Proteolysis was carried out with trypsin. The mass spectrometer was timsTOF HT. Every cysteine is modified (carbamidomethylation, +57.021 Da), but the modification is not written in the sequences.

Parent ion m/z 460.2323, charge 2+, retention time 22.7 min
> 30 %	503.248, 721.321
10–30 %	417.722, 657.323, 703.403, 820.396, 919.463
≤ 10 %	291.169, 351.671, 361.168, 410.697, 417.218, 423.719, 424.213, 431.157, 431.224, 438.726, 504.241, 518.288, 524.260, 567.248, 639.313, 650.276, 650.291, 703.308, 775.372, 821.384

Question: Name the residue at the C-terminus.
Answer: K (lysine).

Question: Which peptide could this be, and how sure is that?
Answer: VVAM[+15.9949]PDGSK (0.99)

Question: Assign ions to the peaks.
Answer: 721.32 is y7, 503.25 is y5, 657.32 is y7-64, 919.46 is prec, 820.40 is y8, 650.28 is y6, 410.70 is y8^2, 703.31 is y7-18, 291.17 is y3, 361.17 is y7^2, 417.22 is b4

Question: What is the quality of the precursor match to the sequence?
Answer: Error in ppm: +2.1 (calculated m/z 460.2313).